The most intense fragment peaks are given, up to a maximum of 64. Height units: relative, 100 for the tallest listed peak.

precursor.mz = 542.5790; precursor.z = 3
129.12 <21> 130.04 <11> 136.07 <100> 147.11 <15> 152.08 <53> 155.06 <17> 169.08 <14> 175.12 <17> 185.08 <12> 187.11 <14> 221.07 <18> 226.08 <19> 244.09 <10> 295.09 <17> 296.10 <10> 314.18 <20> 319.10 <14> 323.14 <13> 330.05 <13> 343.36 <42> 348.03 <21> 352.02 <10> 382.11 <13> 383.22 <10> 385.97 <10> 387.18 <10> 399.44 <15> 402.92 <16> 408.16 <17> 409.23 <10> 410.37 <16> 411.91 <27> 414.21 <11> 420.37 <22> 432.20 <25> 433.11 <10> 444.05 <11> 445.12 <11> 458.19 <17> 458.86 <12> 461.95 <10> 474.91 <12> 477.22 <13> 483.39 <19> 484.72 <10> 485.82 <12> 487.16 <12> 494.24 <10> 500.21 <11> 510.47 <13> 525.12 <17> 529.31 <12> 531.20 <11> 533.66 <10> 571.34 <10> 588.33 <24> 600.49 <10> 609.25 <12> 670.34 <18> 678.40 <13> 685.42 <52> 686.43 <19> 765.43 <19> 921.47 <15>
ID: S[Phospho]PKS[Phospho]PFHPGVLGSR
Conf.: confident, 99%
Modified residues: phosphorylation on S1 and phosphorylation on S4
Chemical formula: C66H106N20O24P2
Precursor mass error: -0.8 ppm
Intensity explained: 26%
Residues the ladder does not order: S1-H7, G12-S13
Labelled peaks: {"y1": 175.12, "y3": 319.10, "y4": 432.20, "y5": 531.20, "y6": 588.33, "y7": 685.42, "y7++": 343.36, "y2-H2O": 244.09, "y4-H2O": 414.21, "y6-NH3": 571.34, "b6++ or y8-H2O++": 402.92, "y8++ or y11+++": 411.91, "y4 iso1": 433.11, "y7 iso1": 686.43}

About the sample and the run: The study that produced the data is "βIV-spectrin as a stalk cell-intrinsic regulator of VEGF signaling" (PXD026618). Origin (species): Mus musculus. Sample details: material: endothelial cells; extract: phosphopeptide enrichment, TiO2. Instrument used: Orbitrap Fusion Lumos. Fragment masses are of low resolution, good to about 0.5 m/z.